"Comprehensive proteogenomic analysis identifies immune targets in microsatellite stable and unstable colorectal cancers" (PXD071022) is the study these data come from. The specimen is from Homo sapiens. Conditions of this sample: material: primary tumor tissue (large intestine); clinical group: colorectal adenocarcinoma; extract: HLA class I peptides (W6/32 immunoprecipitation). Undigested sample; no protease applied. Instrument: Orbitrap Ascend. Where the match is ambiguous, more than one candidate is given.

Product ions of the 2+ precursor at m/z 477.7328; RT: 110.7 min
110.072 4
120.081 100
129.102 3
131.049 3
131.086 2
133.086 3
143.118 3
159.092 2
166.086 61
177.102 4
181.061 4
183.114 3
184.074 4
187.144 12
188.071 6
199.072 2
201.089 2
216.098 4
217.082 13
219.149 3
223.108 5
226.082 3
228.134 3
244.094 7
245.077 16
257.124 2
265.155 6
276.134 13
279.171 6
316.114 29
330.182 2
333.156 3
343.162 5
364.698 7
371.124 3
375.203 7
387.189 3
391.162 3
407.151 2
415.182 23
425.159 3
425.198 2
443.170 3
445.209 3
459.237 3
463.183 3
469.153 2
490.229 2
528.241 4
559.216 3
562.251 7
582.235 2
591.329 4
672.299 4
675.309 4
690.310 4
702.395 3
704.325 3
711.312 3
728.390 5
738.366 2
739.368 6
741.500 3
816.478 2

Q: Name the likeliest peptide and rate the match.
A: DEAVFQVF - 99%

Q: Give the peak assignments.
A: y1 = 166.086, y2 = 265.155, b2 = 245.077, b3 = 316.114, b4 = 415.182, b5 = 562.251, b6 = 690.310, y3-18 = 375.203, b6-18 = 672.299, a2 = 217.082, a4 = 387.189, internal-EA = 201.089, internal-QV = 228.134, internal-FQ = 276.134, Imm-F = 120.081

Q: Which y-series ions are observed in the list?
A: y1 and y2.

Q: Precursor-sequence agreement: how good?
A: Error +1.7 ppm vs. calculated m/z 477.7320.